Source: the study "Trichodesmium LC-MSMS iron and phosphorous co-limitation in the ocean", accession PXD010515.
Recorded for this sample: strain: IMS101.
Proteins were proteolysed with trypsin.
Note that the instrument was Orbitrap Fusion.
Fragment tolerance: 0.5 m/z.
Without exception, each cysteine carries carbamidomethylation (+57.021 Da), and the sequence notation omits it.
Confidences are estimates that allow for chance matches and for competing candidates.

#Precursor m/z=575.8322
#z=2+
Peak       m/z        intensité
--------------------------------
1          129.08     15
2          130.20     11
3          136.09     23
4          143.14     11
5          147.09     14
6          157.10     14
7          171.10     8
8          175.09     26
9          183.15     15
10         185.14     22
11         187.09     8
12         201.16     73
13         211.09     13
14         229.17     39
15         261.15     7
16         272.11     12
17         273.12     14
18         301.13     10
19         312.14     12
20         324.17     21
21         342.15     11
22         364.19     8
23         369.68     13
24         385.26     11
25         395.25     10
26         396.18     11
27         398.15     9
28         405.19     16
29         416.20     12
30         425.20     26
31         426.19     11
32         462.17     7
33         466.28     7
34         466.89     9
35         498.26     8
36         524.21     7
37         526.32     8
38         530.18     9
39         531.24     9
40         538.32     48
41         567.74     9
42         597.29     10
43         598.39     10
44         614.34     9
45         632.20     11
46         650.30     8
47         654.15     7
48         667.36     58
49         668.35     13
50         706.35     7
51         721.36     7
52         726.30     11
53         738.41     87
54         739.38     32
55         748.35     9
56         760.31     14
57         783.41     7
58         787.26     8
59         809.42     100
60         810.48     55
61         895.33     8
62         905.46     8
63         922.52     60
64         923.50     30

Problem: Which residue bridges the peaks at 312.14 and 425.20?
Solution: The difference is 113.06, which corresponds to leucine or isoleucine (L/I), residue mass 113.08.

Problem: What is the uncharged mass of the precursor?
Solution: 1149.650 Da [(m/z − 1.00728) × 2].

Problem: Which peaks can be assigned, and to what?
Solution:
| m/z | ion |
|---|---|
| 175.09 | y1 +R |
| 312.14 | y2 +H |
| 425.20 | y3 +L |
| 538.32 | y4 +I |
| 667.36 | y5 +E |
| 738.41 | y6 +A |
| 369.68 | y6^2 |
| 809.42 | y7 +A |
| 405.19 | y7^2 |
| 922.52 | y8 +L |
| 229.17 | b2 +EV |
| 342.15 | b3 +L |
| 726.30 | b7 |
| 157.10 | y1-H2O |
| 650.30 | y5-NH3 |
| 721.36 | y6-NH3 |
| 905.46 | y8-NH3 |
| 211.09 | b2-H2O |
| 324.17 | b3-H2O |
| 395.25 | b4-H2O |
| 466.28 | b5-H2O |
| 201.16 | a2 |
| 385.26 | a4 |
| 668.35 | y5 iso1 |
| 739.38 | y6 iso1 |
| 810.48 | y7 iso1 |
| 923.50 | y8 iso1 |

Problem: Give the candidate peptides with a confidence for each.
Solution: EVLAAEILHR
Match confidence: 99%

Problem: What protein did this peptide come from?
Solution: Protein nucleotidyltransferase YdiU (ydiU, Q115Q9), residues 135 to 144.

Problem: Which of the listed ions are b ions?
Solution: b2, b3 and b7.